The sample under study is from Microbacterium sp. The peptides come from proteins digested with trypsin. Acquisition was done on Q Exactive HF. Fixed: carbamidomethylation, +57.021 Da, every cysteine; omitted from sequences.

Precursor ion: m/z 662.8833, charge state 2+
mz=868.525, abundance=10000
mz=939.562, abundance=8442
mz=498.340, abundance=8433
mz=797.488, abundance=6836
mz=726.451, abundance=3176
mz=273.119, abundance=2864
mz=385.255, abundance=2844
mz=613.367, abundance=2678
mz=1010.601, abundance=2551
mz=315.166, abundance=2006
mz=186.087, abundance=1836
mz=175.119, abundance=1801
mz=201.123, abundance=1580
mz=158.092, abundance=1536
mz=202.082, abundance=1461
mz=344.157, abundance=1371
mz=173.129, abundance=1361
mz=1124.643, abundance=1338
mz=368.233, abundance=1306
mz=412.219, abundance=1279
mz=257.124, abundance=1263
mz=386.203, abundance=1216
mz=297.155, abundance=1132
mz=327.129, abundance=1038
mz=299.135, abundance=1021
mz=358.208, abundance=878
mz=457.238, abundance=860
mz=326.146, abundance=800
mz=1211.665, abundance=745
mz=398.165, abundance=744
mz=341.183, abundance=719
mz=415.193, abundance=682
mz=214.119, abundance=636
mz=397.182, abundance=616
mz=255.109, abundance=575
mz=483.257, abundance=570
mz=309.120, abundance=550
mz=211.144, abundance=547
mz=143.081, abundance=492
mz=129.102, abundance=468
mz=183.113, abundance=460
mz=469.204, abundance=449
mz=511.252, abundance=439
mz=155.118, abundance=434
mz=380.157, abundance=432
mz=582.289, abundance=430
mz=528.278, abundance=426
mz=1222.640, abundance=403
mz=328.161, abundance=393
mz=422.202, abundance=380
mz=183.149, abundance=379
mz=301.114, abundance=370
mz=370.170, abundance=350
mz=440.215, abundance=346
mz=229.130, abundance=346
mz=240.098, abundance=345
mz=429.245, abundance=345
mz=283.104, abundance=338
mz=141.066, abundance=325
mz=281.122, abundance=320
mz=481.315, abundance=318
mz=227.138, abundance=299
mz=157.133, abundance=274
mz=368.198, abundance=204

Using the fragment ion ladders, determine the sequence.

The neutral mass is 1323.752 Da for the 2+ precursor at m/z 662.8833.

y ladder from the C-terminus, baseline water + proton = 19.018:
y1 175.119: +156.101 = R
y3 385.255: +210.136 = possibly L/I + P
y4 498.340: +113.085 = L/I
y5 613.367: +115.027 = D
y6 726.451: +113.084 = L/I
y7 797.488: +71.037 = A
y8 868.525: +71.037 = A
y9 939.562: +71.037 = A
y10 1010.601: +71.039 = A
y11 1124.643: +114.042 = N
y12 1211.665: +87.022 = S
From the last y ion up to MH+: 113.09 = L/I

Here is the b series, read from the N-terminus and starting from a proton (1.007):
b2 201.123: +200.116 = possibly L/I + S, or T + V
b3 315.166: +114.043 = N
b4 386.203: +71.037 = A
b5 457.238: +71.035 = A
b6 528.278: +71.040 = A

These singly charged ions give only part of the sequence: LSNAAAALDL[gap 210.136]R. L = Leu or Ile.

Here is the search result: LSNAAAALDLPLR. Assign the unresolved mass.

210.136 = PL (calculated 210.137)
The whole peptide comes to 1323.751 Da, against 1323.752 measured.

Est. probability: 0.99
Assigned peaks: 175.119: y1, 385.255: y3, 498.340: y4, 613.367: y5, 726.451: y6, 797.488: y7, 868.525: y8, 939.562: y9, 1010.601: y10, 1124.643: y11, 1211.665: y12, 201.123: b2, 315.166: b3, 386.203: b4, 457.238: b5, 528.278: b6, 158.092: y1-NH3, 368.233: y3-NH3, 481.315: y4-NH3, 183.113: b2-H2O, 297.155: b3-H2O, 440.215: b5-NH3, 511.252: b6-NH3, 582.289: b7-NH3, 173.129: a2, 358.208: a4, 429.245: a5, 143.081: int AA, 183.149: int LP-CO, 186.087: int NA, 202.082: int SN, 211.144: int LP, 214.119: int AAA, 255.109: int SNA-H2O, 257.124: int NAA, 273.119: int SNA, 328.161: int NAAA, 344.157: int SNAA